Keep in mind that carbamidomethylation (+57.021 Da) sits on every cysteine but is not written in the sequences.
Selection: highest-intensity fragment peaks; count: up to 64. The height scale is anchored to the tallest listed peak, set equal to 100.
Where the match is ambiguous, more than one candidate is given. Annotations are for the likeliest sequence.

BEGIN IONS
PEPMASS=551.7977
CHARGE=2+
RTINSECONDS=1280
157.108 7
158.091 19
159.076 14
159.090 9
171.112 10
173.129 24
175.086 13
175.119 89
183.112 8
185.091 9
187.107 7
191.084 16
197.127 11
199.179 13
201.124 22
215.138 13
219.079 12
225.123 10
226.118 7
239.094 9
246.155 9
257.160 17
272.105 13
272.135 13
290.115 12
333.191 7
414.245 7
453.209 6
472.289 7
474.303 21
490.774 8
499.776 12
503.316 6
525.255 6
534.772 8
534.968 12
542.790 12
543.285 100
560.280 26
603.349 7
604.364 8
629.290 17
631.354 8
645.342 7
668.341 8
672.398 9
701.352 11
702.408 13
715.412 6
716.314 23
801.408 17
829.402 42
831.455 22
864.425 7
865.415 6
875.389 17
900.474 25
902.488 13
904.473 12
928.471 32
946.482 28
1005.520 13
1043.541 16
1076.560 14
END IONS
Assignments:
ion	m/z
y(1) +R	175.119
y(4) +SLV	474.303
y(5) +E	603.349
y(6) +V	702.408
y(7) +E	831.455
y(8) +D	946.482
b(2) +RD	272.135
b(5) +EVE	629.290
b(6) +S	716.314
b(7) +L	829.402
b(8) +V	928.471
y(1)-H2O	157.108
y(1)-NH3	158.091
y(2)-NH3	257.160
a(7)	801.408
a(8)	900.474
p-H2O 2+	542.790
p-NH3 2+	543.285
SL-CO internal	173.129
SL-H2O internal	183.112
SL internal	201.124
Interpretation: RDEVESLVR (confidence 99%)
Mods: none
Chemical formula: C45H79N15O17
Bond coverage: 8 of 8
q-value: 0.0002
Order not shown by the fragments: none

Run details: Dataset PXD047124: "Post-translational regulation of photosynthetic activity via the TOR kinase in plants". The analysed material came from Nicotiana benthamiana. The sample: material: leaf; treatment: biotin labelling; time: 30 min; extract: streptavidin enrichment of biotinylated proteins. The protein sample was treated with trypsin for digestion. Instrument: Q Exactive, HCD.